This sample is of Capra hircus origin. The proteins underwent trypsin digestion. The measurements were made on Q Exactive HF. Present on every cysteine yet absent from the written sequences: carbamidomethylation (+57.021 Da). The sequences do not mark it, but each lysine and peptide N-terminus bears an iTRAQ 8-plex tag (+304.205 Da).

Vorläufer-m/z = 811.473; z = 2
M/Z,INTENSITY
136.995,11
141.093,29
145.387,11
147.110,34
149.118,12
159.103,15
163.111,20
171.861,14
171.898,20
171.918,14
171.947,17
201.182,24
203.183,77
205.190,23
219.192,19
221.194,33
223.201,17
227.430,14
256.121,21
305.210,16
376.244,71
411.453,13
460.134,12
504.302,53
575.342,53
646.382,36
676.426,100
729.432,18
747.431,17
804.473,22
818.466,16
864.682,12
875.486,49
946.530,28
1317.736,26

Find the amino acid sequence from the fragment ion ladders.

Charge 2+ and m/z 811.473 put the neutral mass of the precursor at 1620.931 Da.

Reading from the N-terminal end, the b series starts at a proton (1.007):
b1 376.244: +375.237 = A with the terminal +304.21
b2 504.302: +128.058 = Q
b3 575.342: +71.040 = A
b4 646.382: +71.040 = A
b5 747.431: +101.049 = T
b6 818.466: +71.035 = A
b7 875.486: +57.020 = G
b8 946.530: +71.044 = A
Last b ion to whole peptide (MH+, less water): 657.40 = a gap, left open

That gives AQAATAGA[657.40 Da]; these steps do not settle the rest.

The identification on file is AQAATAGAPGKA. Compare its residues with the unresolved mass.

657.40: PGK(+304.21)A, 657.412 by calculation
The peptide's calculated mass is 1620.941 Da.

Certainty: high
Fragment matches: 676.426 (y4+) | 376.244 (b1+) | 504.302 (b2+) | 575.342 (b3+) | 875.486 (b7+) | 646.382 (b4+) | 946.530 (b8+) | 804.473 (y6+) | 729.432 (b5-H2O+) | 747.431 (b5+) | 818.466 (b6+) | 305.210 (intact tag)